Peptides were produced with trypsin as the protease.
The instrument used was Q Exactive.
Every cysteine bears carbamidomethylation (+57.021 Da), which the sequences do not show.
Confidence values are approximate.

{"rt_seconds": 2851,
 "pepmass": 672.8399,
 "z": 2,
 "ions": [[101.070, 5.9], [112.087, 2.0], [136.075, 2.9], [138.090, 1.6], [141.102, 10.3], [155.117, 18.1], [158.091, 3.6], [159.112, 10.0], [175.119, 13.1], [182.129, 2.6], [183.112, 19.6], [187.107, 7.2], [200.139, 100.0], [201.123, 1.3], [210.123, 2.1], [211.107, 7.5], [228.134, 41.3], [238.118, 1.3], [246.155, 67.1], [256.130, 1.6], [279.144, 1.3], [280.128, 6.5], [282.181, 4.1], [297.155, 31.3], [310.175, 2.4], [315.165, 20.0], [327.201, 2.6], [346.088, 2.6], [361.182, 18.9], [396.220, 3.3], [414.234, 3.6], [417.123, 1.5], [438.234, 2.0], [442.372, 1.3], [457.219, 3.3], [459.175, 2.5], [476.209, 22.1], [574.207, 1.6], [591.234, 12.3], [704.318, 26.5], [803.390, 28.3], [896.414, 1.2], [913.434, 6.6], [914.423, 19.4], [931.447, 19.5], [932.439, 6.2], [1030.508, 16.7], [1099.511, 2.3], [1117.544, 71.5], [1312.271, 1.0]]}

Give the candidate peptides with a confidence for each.
NISVQVIDDDAR, very strong

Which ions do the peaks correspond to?
Imm-Q 101.070, Imm-R-NH3 112.087, y1-NH3 158.091, internal SV-CO 159.112, y1 175.119, internal IS-H2O 183.112, internal SV 187.107, a2 200.139, internal IS 201.123, b2-H2O 210.123, b2-NH3 211.107, b2 228.134, y2 246.155, b3-H2O 297.155, b3 315.165, internal VQV 327.201, internal DDD 346.088, y3 361.182, b4-H2O 396.220, b4 414.234, internal DDDA 417.123, y8-H2O²⁺ 457.219, y4 476.209, y5-NH3 574.207, y5 591.234, y6 704.318, y7 803.390, y8-H2O 913.434, y8-NH3 914.423, y8 931.447, y9 1030.508, y10 1117.544

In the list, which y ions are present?
y1, y2, y3, y4, y5, y6, y7, y8, y9 and y10.